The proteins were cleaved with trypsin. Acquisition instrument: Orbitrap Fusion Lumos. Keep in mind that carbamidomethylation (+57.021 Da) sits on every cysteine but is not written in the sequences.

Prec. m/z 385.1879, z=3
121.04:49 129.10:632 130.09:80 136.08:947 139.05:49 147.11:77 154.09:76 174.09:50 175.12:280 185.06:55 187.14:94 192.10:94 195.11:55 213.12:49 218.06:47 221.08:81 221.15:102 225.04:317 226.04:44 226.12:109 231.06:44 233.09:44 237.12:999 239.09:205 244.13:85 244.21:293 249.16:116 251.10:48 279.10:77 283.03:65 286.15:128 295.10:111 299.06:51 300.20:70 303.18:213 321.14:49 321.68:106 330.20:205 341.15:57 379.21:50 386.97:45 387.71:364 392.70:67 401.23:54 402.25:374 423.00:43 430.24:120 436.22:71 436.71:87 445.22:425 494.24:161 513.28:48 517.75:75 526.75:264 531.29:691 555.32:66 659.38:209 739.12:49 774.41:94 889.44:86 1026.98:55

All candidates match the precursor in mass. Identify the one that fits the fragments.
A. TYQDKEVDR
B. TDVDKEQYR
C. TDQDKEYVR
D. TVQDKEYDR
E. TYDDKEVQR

E = TYDDKEVQR. Ion matches (b and y): 5 for A, 2 for B, 2 for C, 2 for D and 11 for E.

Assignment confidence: 99%
Fragment annotation: a(2) (237.12) | imm(Y) (136.08) | y(4) (531.29) | y(7) 2+ (445.22) | y(3) (402.25) | y(6) 2+ (387.71) | y(1) (175.12) | y(8) 2+ (526.75) | y(2) (303.18) | y(5) (659.38) | y(5) 2+ (330.20) | y(2)-NH3 (286.15) | y(5)-NH3 2+ (321.68) | y(6) (774.41) | y(7)-NH3 2+ (436.71) | y(7) (889.44) | int. DK (244.13) | int. YD (279.10) | y(8)-H2O 2+ (517.75) | y(7)-H2O 2+ (436.22) | int. YD-CO (251.10) | y(4)-H2O (513.28) | int. DD (231.06)